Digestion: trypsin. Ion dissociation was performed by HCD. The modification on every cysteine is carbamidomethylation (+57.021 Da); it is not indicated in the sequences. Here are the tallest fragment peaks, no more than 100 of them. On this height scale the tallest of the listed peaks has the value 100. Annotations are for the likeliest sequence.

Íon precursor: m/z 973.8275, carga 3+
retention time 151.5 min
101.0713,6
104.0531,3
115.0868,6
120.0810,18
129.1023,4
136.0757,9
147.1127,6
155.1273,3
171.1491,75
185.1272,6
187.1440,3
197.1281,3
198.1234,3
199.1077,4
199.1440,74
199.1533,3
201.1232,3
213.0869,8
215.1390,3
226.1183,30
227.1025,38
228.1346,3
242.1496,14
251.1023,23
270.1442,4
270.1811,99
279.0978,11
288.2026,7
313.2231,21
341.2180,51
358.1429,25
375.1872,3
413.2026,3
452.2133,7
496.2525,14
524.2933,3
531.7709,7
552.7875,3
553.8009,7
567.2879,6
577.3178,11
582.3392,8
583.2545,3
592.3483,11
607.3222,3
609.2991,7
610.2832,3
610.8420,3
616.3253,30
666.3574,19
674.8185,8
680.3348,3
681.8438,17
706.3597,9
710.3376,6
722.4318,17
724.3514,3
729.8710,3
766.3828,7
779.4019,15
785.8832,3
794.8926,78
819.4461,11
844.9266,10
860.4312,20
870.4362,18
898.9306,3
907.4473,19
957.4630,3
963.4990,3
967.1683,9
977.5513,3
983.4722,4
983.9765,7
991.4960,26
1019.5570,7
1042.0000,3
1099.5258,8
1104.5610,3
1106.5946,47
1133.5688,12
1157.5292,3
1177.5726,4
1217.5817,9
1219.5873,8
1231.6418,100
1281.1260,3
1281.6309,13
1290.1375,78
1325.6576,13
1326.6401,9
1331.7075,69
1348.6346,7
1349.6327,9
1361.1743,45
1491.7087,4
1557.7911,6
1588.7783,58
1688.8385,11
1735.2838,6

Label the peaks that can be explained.
147.1127  y1
577.3178  y5
706.3597  y6
819.4461  y7
1019.5570  y9
1231.6418  y11
616.3253  y11^2
681.8438  y12^2
1588.7783  y14
794.8926  y14^2
907.4473  y16^2
1099.5258  y20^2
1177.5726  y21^2
1290.1375  y23^2
1325.6576  y24^2
1361.1743  y25^2
199.1440  b2
270.1811  b3
341.2180  b4
722.4318  b7
977.5513  b10
1106.5946  b11
553.8009  b11^2
1331.7075  b13
666.3574  b13^2
1557.7911  b15
779.4019  b15^2
1688.8385  b16
844.9266  b16^2
129.1023  y1-18
607.3222  y11-18^2
785.8832  y14-18^2
898.9306  y16-17^2
1281.1260  y23-18^2
1281.6309  y23-17^2
171.1491  a2
313.2231  a4
187.1440  internal-TL-28
197.1281  internal-TL-18
198.1234  internal-PQ-28
199.1077  internal-EP-28
201.1232  internal-TV
213.0869  internal-PD
215.1390  internal-TL
226.1183  internal-PQ
227.1025  internal-EP
242.1496  internal-VAA
358.1429  internal-PEM
413.2026  internal-PDTV
452.2133  internal-EPQP
583.2545  internal-PQPEM
610.2832  internal-PGTEPQ
101.0713  imm. Q
104.0531  imm. M

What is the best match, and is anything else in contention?
VVAAPQRPGTEPQPEMPDTVLQ[Deamidated]SETLK
Posterior probability: 99%

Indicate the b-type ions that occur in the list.
b2, b3, b4, b7, b10, b11, b13, b15 and b16.

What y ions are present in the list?
y1, y5, y6, y7, y9, y11, y12, y14, y16, y20, y21, y23, y24 and y25.